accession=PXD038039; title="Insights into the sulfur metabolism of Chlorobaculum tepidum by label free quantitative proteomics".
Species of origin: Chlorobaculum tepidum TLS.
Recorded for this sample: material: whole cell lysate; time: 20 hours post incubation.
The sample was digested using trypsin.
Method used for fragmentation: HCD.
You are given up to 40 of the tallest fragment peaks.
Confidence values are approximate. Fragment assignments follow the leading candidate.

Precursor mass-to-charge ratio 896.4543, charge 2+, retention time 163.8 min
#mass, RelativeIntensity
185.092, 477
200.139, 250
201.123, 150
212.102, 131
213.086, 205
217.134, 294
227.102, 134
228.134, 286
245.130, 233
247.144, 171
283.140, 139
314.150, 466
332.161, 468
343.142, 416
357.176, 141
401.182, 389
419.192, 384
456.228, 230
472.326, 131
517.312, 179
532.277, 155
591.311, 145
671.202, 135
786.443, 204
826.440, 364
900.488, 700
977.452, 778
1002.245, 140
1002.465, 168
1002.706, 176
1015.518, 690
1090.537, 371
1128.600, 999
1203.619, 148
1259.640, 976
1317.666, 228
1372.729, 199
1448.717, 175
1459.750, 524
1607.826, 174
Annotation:
m/z 591.311: y(5)
m/z 977.452: y(8) +EQE
m/z 1090.537: y(9) +I
m/z 1203.619: y(10) +L
m/z 1317.666: y(11) +N
m/z 1448.717: y(12) +M
m/z 247.144: b(2) +VF
Candidates, best first: {"VFPMNLIEQEVSTER": "98%"}
Mods: none
Elemental formula: C78H126N20O26S
Theoretical neutral mass: 1790.8873 Da
Backbone bonds with an ion: 7 of 14
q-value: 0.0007
Species: Chlorobaculum tepidum
Precursor neutral mass: 1790.894 Da
Residues whose order the peaks leave open: V1-F2, E8-E10, V11-R15
Probably co-isolated: SPFSLMLDNGQEILAR (2+, m/z 895.96): b(2) 185.092, b(3) 332.161, b(4) 419.192, y(4) 472.326, b(5) 532.277, y(7) 786.443, y(8) 900.488, y(9) 1015.518, y(10) 1128.600, y(11) 1259.640, y(12) 1372.729, y(13) 1459.750